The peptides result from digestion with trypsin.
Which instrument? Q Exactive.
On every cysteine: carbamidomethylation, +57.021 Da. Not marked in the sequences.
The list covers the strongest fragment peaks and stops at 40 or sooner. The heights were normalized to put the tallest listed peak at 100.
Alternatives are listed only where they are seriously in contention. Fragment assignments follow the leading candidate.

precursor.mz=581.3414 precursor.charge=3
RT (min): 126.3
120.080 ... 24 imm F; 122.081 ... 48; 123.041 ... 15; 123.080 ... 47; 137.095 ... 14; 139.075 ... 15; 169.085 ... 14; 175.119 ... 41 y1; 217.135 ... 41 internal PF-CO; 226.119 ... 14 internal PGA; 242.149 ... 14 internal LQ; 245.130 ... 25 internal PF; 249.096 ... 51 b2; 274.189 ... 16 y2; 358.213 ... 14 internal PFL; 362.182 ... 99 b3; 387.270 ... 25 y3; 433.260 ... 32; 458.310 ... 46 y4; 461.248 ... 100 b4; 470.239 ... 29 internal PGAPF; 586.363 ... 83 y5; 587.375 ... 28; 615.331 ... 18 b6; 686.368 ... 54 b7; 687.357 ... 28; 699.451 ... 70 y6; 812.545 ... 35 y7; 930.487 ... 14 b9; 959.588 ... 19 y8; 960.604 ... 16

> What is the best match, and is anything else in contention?
(pyro)-QHLVPGAPFLLQALVR - 99%

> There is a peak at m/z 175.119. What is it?
The peak at m/z 175.119 is y1: the last residue (R), charge 1+.